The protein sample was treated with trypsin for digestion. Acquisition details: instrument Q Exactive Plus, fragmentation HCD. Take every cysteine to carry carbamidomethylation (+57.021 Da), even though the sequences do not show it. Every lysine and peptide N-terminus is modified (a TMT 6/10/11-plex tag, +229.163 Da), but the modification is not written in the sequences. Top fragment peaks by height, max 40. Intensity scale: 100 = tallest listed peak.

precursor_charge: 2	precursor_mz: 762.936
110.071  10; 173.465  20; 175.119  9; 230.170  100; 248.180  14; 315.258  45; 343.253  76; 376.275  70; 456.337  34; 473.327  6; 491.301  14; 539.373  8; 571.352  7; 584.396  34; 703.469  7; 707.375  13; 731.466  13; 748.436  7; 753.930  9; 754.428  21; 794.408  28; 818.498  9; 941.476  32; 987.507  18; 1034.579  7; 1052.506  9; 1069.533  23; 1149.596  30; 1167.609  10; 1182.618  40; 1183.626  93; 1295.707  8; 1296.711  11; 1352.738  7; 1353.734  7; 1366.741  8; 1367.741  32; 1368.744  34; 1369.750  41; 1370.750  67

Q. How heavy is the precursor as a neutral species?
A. Mass (neutral) 1523.857 Da, computed as (m/z − 1.00728) × 2.

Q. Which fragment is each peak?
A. 376.28 [y1]; 491.30 [y2]; 707.38 [y4]; 794.41 [y5]; 941.48 [y6]; 1069.53 [y7]; 1182.62 [y8]; 343.25 [b1]; 456.34 [b2]; 584.40 [b3]; 731.47 [b4]; 818.50 [b5]; 1034.58 [b7]; 1149.60 [b8]; 1052.51 [y7-NH3]; 315.26 [a1]; 703.47 [a4]; 753.93 [precursor-H2O++]; 754.43 [precursor-NH3++]; 230.17 [tag ion]

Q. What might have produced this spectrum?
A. ILQFSSEDK
Certainty: 0.99
Could also be: n/a

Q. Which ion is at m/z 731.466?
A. m/z 731.466 is identified as b4, representing the first 4 residues (ILQF), charge 1+.